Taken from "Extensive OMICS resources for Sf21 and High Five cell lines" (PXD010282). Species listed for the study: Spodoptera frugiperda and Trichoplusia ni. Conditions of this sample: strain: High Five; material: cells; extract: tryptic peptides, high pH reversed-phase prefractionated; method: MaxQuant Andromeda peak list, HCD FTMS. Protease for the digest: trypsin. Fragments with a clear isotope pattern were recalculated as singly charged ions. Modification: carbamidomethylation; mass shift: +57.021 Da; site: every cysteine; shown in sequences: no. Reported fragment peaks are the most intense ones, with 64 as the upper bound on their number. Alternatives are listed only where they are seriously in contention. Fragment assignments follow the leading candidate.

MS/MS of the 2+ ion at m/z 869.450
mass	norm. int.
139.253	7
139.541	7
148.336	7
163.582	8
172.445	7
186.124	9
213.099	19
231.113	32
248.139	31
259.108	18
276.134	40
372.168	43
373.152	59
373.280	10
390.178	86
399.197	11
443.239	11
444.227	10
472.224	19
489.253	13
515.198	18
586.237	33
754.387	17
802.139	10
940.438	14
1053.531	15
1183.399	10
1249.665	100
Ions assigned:
* 213.099 = y2
* 248.139 = a2
* 259.108 = b2-NH3
* 276.134 = b2
* 372.168 = b3-H2O
* 373.152 = b3-NH3
* 390.178 = b3
* 399.197 = y4
* 472.224 = b4-NH3
* 489.253 = b4
* 754.387 = y8
* 940.438 = y10
* 1053.531 = y11
* 1249.665 = y13
Possible identities:
1) QFNVPVIADGGIQSVGH (confidence 99%)
PTMs: none | Theoretical neutral mass: 1736.8846 Da | Intensity explained: 73% | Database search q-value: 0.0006 | Residues whose order the peaks leave open: Q1-F2, P5-V6, A8-D9, G10-Q13, S14-V15, G16-H17